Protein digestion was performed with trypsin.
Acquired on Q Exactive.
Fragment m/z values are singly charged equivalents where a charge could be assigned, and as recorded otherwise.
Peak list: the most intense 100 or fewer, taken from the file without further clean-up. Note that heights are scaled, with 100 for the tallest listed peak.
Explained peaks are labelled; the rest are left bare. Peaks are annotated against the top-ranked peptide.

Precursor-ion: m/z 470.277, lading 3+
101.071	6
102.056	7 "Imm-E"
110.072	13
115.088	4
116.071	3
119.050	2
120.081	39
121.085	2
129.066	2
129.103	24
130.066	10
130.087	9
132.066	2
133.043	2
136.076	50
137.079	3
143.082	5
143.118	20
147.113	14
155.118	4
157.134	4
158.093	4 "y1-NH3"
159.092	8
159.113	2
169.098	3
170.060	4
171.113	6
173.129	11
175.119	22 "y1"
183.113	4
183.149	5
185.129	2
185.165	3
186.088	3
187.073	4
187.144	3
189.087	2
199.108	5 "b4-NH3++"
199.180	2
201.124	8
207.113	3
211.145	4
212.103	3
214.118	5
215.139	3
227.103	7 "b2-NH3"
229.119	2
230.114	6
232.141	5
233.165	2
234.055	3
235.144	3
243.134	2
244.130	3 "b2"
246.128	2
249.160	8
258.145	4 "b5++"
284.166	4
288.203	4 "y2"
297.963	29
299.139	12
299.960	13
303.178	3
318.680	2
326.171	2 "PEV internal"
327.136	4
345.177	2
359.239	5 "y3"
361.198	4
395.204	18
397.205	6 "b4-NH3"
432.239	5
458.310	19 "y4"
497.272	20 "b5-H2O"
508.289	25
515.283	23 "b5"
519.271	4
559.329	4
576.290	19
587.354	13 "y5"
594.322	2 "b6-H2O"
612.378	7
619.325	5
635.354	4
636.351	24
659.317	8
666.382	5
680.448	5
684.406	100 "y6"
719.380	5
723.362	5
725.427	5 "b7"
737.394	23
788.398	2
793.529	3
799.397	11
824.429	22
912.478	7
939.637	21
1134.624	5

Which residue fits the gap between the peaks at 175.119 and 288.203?
With a residue mass of 113.084, leucine or isoleucine (L/I) matches the gap of 113.084.

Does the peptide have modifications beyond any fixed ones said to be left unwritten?
Nope.

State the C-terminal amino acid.
Residue: arginine (R).

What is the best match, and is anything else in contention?
#1 KDAVTPIPEVALR (0.99)